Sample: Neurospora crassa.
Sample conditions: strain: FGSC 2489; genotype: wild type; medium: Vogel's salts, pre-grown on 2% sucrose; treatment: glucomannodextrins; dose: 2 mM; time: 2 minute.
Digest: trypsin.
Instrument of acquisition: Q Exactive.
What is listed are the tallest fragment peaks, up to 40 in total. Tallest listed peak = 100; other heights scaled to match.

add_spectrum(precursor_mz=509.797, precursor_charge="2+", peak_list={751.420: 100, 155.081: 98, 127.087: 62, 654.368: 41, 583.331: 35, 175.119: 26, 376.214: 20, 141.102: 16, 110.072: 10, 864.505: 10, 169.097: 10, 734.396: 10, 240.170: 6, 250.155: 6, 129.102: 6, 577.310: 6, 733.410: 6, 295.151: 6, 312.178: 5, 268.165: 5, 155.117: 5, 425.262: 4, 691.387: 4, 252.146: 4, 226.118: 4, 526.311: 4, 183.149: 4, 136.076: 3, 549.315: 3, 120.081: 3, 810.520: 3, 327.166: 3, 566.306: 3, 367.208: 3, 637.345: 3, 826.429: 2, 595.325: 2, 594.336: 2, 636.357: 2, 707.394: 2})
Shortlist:
1. GPLPAGTLHR [secure]
Chemical formula: C45H75N15O12; Calculated monoisotopic mass: 1017.5720 Da; Matched intensity: 92%; Cleavages seen: 8 of 9; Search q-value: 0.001; From protein: Uncharacterized protein (NCU09693, V5IL77); Neutral mass: 1017.579 Da; Residues whose order the peaks leave open: G1-P2
Fragment matches: {"110.072": "imm H", "127.087": "a2", "141.102": "internal PA-CO", "155.081": "b2", "169.097": "internal PA", "175.119": "y1", "226.118": "internal PAG", "240.170": "a3", "250.155": "b3-H2O", "268.165": "b3", "295.151": "y2-NH3", "312.178": "y2", "327.166": "internal PAGT", "367.208": "y7-H2O^2", "376.214": "y7^2", "425.262": "y3", "526.311": "y4", "566.306": "y5-NH3", "577.310": "internal PAGTLH", "583.331": "y5", "636.357": "y6-H2O", "637.345": "y6-NH3", "654.368": "y6", "733.410": "y7-H2O", "734.396": "y7-NH3", "751.420": "y7", "864.505": "y8"}